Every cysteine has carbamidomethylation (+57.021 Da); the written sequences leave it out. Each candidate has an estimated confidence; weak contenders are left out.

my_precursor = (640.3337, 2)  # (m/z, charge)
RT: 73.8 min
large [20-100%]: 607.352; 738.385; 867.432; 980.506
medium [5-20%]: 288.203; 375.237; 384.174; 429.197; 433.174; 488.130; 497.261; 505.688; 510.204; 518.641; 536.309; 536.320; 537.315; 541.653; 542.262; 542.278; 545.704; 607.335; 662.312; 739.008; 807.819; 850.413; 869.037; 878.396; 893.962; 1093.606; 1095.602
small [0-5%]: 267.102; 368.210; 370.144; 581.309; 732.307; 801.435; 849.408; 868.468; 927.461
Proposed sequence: ADLLEMATFLR
Reliability: 99%
Elemental formula: C57H94N14O17S | Calculated monoisotopic mass: 1278.6642 Da | Precursor mass error: -8.9 ppm | Matched intensity: 62% | Bonds covered: 7 of 10 | Order not shown by the fragments: A1-D2, T8-F9, L10-R11
Ion assignments: 288.203 is y2, 433.174 is int EMAT, 536.320 is y4, 542.278 is b5, 607.352 is y5, 738.385 is y6, 849.408 is y7-18, 850.413 is y7-17, 867.432 is y7, 980.506 is y8, 1093.606 is y9

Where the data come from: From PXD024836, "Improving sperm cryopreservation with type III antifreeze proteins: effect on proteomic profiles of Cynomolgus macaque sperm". Conditions of this sample: organism: Macaca fascicularis; material: sperm. Cleavage enzyme: trypsin. Note that the instrument was timsTOF Pro.